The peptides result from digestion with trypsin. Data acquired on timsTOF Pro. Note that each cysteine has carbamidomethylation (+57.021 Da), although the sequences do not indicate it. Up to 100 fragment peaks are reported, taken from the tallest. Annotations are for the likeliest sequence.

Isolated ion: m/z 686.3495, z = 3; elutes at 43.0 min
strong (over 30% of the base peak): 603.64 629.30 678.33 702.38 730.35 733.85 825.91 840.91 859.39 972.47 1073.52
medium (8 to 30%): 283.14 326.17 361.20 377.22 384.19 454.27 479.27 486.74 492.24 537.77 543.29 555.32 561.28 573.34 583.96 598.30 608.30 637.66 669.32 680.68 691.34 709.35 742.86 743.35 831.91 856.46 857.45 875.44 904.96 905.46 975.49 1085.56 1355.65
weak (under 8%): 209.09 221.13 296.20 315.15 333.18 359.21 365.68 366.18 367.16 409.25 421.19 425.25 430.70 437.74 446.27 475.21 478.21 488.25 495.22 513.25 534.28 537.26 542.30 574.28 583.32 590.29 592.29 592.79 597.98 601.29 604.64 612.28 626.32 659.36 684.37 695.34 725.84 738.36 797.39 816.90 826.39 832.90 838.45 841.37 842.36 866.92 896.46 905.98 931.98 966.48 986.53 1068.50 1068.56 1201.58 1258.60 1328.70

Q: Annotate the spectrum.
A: {"a2": 221.13, "PGQ internal": 283.14, "y4++": 315.15, "PVE internal": 326.17, "b3-H2O": 359.21, "y2": 361.20, "y5++": 365.68, "b3": 377.22, "PGQT internal": 384.19, "y6-H2O++": 421.19, "KPVE internal": 454.27, "y3-NH3": 475.21, "y7++": 486.74, "y3": 492.24, "b10-H2O++": 534.28, "y8++": 537.26, "y8++ M+1": 537.77, "b10++": 543.29, "b5-H2O": 555.32, "b5": 573.34, "y9-H2O++": 592.29, "y9-NH3++": 592.79, "y9++": 601.29, "y15+++": 603.64, "PVEPGQ internal": 608.30, "y4": 629.30, "y11-H2O++": 669.32, "y11++": 678.33, "parent-NH3+++": 680.68, "b6-H2O": 684.37, "b6": 702.38, "y5": 730.35, "y12-H2O++": 733.85, "y12++": 742.86, "y14-H2O++": 831.91, "b8-H2O": 838.45, "y14++": 840.91, "y6-H2O": 841.37, "y6-NH3": 842.36, "b8": 856.46, "y6": 859.39, "y15-NH3++": 896.46, "y15++": 904.96, "y15++ M+1": 905.46, "y7": 972.47, "y8": 1073.52, "b10": 1085.56, "y9": 1201.58, "y10": 1258.60, "y11": 1355.65}

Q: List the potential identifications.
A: FTKPVEPGQTIETHMWR (confidence 0.99)